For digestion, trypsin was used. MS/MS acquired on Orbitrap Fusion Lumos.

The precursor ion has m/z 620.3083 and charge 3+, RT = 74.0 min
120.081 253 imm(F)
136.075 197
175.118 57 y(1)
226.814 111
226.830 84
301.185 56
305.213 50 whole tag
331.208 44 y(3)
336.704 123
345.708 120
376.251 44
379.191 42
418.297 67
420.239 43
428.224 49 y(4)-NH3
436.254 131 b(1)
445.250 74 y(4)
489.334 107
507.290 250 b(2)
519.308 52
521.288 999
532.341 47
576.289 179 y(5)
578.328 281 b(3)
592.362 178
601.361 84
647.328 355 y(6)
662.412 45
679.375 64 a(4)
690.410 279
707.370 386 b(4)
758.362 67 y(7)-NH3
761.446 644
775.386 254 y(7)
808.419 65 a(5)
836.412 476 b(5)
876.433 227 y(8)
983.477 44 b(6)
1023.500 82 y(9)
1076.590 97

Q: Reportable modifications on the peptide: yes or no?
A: Yes. To report: a TMTpro tag on the N-terminus.

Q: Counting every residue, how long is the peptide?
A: 14 residues in total.

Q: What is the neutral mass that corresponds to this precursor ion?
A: Taking the proton mass 1.00728 off the m/z and then multiplying by 3 gives 1857.903 Da.

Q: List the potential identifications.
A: [TMTpro]-MAAEEFTQAMNGVR
Match probability: 99%